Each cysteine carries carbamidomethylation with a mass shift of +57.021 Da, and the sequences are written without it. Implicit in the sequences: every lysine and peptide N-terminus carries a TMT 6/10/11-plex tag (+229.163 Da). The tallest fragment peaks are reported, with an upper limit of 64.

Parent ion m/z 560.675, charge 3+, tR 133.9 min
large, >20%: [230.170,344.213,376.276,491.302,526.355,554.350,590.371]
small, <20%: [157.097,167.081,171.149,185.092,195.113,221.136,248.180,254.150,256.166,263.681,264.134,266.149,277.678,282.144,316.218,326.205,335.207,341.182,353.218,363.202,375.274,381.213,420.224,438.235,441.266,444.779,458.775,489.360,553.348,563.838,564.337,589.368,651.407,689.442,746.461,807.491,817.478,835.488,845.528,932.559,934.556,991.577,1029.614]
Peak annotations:
internal VG 157.097
internal PS-H2O 167.081
internal PS 185.092
internal PP 195.113
intact tag 230.170
internal VGV 256.166
internal PPS-H2O 264.134
internal PPS 282.144
a1 316.218
internal PSVG 341.182
b1 344.213
y1 376.276
internal PPSV 381.213
internal PPSVG 438.235
b2 441.266
y2 491.302
a3 526.355
b3 554.350
y9++ 563.838
y3 590.371
b4 651.407
y4 689.442
y5 746.461
a6 807.491
b6-H2O 817.478
b6 835.488
y6 845.528
y7 932.559
b7 934.556
b8 991.577
y8 1029.614
Top candidate: NPLPPSVGVVDK
Estimated probability: 99%
Not ruled out: n/a
Modifications: only the fixed ones; Backbone bonds with an ion: 11 of 11; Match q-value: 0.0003

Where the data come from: Organism: Homo sapiens. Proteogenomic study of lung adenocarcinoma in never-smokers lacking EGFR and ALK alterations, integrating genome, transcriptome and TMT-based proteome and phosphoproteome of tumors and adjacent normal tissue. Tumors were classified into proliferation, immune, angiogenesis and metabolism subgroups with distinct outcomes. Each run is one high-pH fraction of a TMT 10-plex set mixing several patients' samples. Conditions of this sample: material: lung tissue; clinical group: never-smoker lung adenocarcinoma without EGFR or ALK alteration; extract: tryptic peptides, high-pH reversed-phase fraction, global proteome; fraction: 5. Protease: trypsin. Fragment spectra were generated by HCD and measured on Q Exactive.